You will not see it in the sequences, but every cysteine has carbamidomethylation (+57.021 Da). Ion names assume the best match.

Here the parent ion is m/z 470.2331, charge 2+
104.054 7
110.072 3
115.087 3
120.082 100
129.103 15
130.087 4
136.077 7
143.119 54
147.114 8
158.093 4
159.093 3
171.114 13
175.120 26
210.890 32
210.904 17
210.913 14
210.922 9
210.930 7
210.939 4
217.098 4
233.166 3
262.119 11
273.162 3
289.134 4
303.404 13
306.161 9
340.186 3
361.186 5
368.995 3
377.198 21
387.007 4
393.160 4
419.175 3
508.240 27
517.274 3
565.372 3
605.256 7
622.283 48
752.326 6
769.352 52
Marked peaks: y1 +R at 175.120 | y2 +M at 306.161 | y3 +A at 377.198 | y4 +M at 508.240 | y5 +N at 622.283 | y6 +F at 769.352 | b2 +GL at 171.114 | y1-17 at 158.093 | y2-17 at 289.134 | y5-17 at 605.256 | y6-17 at 752.326 | a2 at 143.119 | int(FN) at 262.119 | int(FNM) at 393.160 | M immonium at 104.054 | F immonium at 120.082
Best candidate: GLFNMAMR
Confidence in the match: 99%
Runners-up: none
Elemental formula: C40H66N12O10S2 | Calculated monoisotopic mass: 938.4466 Da | Mass error: +5.3 ppm | Bonds covered: 6 of 7 | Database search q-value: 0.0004 | Precursor neutral mass: 938.452 Da

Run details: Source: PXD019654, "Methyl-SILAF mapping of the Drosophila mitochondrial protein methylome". Source organism: Drosophila melanogaster. The protein sample was treated with trypsin for digestion. Fragmentation type: HCD.